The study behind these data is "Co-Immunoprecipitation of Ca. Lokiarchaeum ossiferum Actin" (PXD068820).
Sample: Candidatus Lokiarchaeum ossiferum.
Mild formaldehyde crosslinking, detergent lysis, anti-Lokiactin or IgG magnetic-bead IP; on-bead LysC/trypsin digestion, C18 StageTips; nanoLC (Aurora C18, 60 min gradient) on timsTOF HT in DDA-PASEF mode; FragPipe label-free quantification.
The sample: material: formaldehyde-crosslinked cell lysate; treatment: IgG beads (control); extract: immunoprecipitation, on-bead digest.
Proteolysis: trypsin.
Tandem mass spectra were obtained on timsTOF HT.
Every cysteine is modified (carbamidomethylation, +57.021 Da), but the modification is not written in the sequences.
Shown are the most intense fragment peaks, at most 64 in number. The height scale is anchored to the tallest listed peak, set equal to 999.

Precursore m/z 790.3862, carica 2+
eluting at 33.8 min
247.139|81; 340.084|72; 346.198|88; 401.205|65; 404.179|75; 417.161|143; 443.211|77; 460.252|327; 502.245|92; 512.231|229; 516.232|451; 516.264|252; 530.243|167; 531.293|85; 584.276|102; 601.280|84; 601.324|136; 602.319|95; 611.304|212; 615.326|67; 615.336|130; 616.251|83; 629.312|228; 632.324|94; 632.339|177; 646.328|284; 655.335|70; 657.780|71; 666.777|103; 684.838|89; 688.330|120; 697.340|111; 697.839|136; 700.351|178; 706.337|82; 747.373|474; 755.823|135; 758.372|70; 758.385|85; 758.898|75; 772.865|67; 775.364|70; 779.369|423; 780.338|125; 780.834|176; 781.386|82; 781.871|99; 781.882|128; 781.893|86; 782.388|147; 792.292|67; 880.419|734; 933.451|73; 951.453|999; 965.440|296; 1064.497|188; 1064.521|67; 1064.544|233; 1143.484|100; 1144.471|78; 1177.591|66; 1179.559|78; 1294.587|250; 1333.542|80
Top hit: SSEVLVCVTEQNSK
Posterior probability: 0.90
Calculated mass: 1578.7559 Da; Mass error: +1.2 ppm; Matched intensity: 21%; Cleavages seen: 5 of 13; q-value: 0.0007; Protein's organism: Candidatus Lokiarchaeum
Fragment assignments: [(706.34, "y6"), (965.44, "y8"), (1064.50, "y9"), (1177.59, "y10"), (516.26, "b5"), (615.34, "b6"), (775.36, "b7"), (688.33, "y6-H2O"), (747.37, "a7"), (781.39, "precursor-H2O(2+)"), (781.87, "precursor-NH3(2+)"), (781.88, "precursor-H2O(2+)+i"), (781.89, "precursor-H2O(2+)+i"), (782.39, "precursor-H2O(2+)+2i")]